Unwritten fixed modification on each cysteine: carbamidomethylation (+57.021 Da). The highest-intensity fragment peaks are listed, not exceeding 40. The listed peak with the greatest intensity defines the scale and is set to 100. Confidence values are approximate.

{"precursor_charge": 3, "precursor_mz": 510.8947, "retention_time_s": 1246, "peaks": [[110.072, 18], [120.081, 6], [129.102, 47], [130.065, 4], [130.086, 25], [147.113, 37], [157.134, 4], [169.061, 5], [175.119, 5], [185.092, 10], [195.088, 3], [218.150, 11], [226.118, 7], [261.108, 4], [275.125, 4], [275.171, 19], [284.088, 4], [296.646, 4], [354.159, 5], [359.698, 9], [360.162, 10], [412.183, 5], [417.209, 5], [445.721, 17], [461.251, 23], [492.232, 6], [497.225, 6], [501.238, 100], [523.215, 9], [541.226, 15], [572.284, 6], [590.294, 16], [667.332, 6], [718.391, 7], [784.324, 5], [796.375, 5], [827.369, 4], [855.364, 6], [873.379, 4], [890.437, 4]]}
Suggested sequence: DPDGHNVEAVHHGF
Estimated confidence: 0.90
Modified residues: none
Matched intensity: 12%
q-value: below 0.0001
From protein: Glyoxalase family protein (FRAAL1293, Q0RR68)
Taxon: Frankia alni
Measured neutral mass: 1529.662 Da
Residues the ladder does not order: D1-V7, A9-V10, H12-F14
Peak assignments: 360.162 [y3]; 497.225 [y4]; 667.332 [y6]; 796.375 [y7]; 185.092 [a2]; 110.072 [imm H]; 120.081 [imm F]

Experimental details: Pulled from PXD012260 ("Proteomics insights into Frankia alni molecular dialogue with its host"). In terms of species, the sample is from Frankia alni ACN14a. Conditions of this sample: strain: ACN14a. Proteins were digested with trypsin. The experiment used Q Exactive as its mass spectrometer.